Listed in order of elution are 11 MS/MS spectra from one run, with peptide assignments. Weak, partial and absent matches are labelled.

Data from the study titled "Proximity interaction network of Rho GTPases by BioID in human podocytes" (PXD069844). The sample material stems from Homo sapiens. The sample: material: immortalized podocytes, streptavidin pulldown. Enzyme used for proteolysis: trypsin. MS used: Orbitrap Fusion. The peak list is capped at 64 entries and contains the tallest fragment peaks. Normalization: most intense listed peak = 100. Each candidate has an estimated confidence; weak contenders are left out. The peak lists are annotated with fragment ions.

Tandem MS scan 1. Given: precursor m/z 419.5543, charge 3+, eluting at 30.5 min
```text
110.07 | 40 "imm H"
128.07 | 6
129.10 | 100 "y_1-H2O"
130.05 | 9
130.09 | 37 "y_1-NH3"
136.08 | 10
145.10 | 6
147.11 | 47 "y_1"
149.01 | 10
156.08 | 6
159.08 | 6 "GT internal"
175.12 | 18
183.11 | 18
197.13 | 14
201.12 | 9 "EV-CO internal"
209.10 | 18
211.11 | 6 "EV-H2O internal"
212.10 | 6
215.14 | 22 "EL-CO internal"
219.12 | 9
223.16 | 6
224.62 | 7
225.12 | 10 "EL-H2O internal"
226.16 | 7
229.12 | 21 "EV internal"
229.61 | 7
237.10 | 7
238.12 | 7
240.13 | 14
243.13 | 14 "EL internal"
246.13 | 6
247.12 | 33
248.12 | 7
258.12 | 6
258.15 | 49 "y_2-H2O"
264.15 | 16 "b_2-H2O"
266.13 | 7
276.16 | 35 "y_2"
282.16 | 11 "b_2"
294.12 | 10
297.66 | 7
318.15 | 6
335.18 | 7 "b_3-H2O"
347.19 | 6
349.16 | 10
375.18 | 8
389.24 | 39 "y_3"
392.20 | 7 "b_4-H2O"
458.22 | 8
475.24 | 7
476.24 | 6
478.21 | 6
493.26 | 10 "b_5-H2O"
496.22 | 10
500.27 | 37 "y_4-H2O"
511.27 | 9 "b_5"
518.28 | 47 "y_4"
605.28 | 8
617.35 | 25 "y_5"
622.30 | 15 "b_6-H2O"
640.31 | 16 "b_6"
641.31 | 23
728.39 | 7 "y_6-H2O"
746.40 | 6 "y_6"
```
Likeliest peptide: KH(+15.99)AGTEVELEK
Match probability: 65%
Other contenders: -

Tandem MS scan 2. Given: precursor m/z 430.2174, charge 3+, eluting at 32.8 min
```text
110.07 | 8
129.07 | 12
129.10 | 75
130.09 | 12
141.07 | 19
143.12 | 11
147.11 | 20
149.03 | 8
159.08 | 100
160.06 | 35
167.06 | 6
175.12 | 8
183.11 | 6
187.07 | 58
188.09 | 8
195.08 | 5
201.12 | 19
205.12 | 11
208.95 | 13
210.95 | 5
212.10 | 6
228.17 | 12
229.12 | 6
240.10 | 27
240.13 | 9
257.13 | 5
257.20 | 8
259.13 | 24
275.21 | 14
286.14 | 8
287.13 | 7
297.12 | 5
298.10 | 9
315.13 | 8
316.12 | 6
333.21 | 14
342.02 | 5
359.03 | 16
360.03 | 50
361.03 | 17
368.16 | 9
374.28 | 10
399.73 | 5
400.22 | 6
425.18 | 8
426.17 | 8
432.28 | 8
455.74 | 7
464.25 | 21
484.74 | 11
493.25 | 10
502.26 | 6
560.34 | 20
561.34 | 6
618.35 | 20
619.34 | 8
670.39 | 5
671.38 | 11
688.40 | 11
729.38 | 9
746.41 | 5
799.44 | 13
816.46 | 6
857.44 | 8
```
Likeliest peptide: unknown

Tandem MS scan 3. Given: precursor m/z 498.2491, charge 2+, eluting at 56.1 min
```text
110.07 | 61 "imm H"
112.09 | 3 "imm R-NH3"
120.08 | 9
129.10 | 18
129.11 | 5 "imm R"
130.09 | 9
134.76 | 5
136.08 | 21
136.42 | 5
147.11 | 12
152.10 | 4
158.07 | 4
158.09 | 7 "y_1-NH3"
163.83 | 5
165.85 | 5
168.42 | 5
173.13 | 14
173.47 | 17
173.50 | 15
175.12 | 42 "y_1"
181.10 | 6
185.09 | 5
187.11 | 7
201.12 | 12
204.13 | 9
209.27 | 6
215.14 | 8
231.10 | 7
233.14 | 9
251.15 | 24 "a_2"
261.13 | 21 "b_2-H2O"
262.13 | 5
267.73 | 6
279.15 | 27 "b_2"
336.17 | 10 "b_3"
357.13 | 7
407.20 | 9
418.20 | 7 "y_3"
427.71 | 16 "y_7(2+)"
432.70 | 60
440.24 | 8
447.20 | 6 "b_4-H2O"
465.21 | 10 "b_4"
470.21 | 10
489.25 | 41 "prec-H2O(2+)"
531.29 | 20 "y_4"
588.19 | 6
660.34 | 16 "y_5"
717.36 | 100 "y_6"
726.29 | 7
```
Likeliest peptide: (+27.99)-LHGELQDR
Match probability: 90%
Other contenders: -

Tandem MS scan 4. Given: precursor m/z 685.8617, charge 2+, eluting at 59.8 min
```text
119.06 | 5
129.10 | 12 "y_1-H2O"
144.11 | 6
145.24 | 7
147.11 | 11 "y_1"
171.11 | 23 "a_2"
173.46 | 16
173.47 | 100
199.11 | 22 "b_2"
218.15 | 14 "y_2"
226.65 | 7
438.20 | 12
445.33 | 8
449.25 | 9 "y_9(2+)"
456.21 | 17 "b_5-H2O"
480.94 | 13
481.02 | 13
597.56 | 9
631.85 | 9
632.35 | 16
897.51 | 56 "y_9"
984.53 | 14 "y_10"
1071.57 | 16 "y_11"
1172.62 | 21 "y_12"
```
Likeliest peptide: TPTSSPASS(+27.99)PLVAK
Match probability: 20%
Other contenders: TPTSSPAS(+27.99)SPLVAK - 20%

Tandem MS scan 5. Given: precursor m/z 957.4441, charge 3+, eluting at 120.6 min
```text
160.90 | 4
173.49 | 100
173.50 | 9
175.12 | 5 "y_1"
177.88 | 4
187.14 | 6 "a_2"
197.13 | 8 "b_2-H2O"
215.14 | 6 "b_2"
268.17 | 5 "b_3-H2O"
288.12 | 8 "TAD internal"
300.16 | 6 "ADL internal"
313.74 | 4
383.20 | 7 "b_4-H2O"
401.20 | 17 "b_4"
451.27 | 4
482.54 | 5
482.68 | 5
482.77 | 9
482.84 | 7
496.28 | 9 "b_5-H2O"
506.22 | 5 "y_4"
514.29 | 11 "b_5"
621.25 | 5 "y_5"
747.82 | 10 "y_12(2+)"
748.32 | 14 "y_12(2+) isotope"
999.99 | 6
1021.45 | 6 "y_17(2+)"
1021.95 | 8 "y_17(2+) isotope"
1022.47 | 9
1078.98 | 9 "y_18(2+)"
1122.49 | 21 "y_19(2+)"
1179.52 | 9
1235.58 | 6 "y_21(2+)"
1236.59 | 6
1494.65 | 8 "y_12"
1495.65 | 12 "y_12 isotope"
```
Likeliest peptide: ITADLLSN(+0.98)GIDVYPQKEFDEDSEDR
Match probability: 70%
Other contenders: ITADLLSNGIDVYPQ(+0.98)KEFDEDSEDR - 15%

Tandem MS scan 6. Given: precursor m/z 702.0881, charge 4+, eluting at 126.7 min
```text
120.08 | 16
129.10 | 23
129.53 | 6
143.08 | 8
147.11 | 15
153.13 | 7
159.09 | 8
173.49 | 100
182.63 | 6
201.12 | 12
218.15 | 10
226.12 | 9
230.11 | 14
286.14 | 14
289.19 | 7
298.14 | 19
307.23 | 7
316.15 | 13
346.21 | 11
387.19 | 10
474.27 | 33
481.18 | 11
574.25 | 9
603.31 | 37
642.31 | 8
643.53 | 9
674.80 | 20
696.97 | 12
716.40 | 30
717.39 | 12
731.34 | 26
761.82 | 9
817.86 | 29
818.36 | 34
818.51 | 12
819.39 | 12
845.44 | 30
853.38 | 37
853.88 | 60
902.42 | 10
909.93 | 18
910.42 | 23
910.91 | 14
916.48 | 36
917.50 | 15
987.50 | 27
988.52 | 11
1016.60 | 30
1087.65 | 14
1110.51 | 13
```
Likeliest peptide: none found

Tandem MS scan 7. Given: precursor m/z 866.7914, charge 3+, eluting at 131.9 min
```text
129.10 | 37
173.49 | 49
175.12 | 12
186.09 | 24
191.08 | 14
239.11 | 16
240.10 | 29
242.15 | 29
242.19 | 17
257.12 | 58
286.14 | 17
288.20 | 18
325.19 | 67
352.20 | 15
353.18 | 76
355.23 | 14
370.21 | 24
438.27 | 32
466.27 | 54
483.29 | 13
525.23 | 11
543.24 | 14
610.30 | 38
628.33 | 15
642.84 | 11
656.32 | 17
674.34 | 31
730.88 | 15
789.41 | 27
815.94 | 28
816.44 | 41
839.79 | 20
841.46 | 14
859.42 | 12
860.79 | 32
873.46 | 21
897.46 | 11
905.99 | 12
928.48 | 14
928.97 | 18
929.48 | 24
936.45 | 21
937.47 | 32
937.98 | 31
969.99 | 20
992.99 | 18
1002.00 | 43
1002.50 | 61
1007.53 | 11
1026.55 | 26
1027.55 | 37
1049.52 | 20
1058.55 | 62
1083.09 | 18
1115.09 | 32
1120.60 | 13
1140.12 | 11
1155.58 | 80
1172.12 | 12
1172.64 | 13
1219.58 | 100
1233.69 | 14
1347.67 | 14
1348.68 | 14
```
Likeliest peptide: unidentified

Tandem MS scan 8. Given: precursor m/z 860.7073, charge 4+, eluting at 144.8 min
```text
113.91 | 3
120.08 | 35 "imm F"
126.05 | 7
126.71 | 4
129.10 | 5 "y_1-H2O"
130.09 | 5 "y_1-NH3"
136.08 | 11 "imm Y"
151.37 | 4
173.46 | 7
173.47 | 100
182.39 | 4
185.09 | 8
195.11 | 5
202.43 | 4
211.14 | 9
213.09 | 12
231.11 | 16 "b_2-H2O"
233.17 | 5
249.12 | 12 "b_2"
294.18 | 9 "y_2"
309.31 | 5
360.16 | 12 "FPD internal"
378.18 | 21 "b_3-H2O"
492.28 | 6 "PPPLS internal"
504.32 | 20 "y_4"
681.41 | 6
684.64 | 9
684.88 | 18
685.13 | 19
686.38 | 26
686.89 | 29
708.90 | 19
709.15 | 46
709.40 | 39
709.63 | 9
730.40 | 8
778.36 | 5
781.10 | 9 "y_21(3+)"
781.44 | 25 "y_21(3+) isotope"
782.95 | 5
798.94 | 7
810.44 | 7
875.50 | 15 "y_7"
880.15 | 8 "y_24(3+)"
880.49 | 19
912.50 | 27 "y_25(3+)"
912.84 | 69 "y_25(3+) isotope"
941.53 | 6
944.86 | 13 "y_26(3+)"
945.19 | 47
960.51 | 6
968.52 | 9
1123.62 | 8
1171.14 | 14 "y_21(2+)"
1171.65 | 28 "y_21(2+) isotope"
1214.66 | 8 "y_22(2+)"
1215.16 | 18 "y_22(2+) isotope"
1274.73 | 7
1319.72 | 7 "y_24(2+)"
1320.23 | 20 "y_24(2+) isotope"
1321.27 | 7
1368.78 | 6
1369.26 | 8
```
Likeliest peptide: FTFPDPPPLSPPVLGLHGVTFGYQGQK(+58.01)PLFK
Match probability: 40%
Other contenders: -

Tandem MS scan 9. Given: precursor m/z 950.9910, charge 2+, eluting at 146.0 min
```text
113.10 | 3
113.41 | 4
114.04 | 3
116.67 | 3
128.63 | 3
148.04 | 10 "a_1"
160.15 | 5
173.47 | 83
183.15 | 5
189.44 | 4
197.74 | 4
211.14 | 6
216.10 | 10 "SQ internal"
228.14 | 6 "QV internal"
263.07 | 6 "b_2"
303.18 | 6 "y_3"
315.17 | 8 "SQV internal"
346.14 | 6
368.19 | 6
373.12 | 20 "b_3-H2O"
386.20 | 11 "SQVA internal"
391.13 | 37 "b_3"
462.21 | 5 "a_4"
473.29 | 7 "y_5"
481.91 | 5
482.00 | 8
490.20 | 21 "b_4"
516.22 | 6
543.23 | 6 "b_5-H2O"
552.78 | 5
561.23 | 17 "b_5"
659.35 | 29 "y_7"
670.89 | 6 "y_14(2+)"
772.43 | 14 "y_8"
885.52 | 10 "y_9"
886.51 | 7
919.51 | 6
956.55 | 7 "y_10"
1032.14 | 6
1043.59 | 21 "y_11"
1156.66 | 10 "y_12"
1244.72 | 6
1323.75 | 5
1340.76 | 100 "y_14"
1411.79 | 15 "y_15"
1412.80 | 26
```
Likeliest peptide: (+27.99)-M(+15.99)SQVAPSLSALIGEAVGAR
Match probability: 70%
Other contenders: M(+15.99)S(+27.99)QVAPSLSALIGEAVGAR - 20%

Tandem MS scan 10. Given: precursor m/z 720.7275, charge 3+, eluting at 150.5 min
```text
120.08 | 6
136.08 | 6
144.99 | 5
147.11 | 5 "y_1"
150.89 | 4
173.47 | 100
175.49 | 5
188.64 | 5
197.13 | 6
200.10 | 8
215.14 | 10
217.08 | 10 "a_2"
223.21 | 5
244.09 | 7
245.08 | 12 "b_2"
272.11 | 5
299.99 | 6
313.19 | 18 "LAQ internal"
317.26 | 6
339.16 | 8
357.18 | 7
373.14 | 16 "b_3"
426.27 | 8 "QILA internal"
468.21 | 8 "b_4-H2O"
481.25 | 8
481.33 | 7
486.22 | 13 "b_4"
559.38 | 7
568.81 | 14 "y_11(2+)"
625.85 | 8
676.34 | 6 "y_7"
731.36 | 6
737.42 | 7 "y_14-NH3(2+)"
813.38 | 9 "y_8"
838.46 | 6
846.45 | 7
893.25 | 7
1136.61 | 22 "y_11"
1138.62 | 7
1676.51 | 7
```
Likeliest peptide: DEQILAQLLPLLHGNVN(+0.98)GSK
Match probability: 65%
Other contenders: DEQILAQLLPLLHGN(+0.98)VNGSK - 20%

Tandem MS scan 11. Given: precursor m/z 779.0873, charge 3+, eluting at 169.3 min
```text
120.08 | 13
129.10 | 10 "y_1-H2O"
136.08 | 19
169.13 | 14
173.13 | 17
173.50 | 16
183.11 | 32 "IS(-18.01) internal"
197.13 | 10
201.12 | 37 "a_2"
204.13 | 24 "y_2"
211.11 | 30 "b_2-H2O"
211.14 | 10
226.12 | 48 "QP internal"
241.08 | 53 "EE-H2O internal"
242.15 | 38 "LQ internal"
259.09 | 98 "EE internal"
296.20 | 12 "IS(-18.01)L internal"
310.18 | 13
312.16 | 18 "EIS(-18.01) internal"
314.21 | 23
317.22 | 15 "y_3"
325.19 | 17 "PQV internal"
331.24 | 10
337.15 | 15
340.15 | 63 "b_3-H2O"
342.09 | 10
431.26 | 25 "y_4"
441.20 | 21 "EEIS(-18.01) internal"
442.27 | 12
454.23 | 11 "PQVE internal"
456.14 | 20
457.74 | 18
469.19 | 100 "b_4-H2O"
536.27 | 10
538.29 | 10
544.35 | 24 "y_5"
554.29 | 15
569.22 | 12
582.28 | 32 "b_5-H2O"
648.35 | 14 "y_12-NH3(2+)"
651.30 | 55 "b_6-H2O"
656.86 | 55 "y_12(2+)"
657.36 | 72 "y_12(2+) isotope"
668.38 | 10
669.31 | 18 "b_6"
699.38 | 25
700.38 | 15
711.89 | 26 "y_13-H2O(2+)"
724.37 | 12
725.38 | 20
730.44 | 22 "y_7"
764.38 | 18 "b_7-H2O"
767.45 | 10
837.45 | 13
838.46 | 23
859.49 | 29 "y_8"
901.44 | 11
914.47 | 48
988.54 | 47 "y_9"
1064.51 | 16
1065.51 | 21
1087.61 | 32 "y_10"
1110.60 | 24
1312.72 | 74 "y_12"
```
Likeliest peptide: EVEEIS(-18.01)LLQPQVEESVLNLGK
Match probability: 50%
Other contenders: EVEE(-18.01)ISLLQPQVEESVLNLGK - 20%; EVE(-18.01)EISLLQPQVEESVLNLGK - 10%; E(-18.01)VEEISLLQPQVEESVLNLGK - 10%